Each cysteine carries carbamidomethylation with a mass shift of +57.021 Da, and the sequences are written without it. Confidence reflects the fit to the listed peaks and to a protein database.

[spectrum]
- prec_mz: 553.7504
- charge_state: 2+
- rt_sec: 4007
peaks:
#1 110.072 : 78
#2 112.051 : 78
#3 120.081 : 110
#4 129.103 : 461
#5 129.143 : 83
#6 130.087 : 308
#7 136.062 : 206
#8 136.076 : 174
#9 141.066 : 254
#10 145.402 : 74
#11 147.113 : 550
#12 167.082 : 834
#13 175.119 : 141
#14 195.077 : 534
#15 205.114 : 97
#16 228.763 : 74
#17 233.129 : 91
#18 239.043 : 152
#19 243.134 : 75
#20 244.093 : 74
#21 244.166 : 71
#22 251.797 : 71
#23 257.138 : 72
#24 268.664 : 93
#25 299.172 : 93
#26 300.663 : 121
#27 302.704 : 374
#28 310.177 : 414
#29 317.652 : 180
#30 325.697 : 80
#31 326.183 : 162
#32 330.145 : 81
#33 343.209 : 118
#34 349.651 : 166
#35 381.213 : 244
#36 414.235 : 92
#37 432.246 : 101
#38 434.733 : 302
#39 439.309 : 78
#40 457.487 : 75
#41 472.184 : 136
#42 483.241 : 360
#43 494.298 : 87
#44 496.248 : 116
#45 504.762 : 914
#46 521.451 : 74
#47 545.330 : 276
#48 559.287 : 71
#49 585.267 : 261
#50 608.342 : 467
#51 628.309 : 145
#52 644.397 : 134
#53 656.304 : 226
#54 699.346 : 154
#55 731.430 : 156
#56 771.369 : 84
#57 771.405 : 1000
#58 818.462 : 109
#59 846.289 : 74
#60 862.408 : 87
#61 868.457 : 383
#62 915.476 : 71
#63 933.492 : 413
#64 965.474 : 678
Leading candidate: AS[Phospho]PYNLAYK (0.99)
Precursor error: +1.6 ppm
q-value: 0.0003
Source protein: Renin receptor (ATP6AP2, O75787)
Taxon: Homo sapiens
Termini: one end was not made by the enzyme
Ion assignments:
147.113 y1 +K
310.177 y2 +Y
381.213 y3 +A
494.298 y4 +L
608.342 y5 +N
771.405 y6 +Y
868.457 y7 +P
434.733 y7^2
239.043 b2 +AS[Phospho]
129.103 y1-H2O
130.087 y1-NH3
141.066 b2-H3PO4
628.309 b6-H3PO4
699.346 b7-H3PO4
862.408 b8-H3PO4
504.762 precursor-H3PO4^2
299.172 int. NLA
559.287 int. PYNLA
136.076 immonium Y

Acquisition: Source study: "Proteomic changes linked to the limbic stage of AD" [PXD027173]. In terms of species, the sample is from Homo sapiens. Sample conditions: material: brain tissue, hippocampal formation; clinical group: Alzheimer's disease (Braak stage III-IV); extract: Fe(III)-IMAC phosphopeptide enrichment. For digestion, trypsin was used. Instrument: Q Exactive HF (fragmentation by HCD).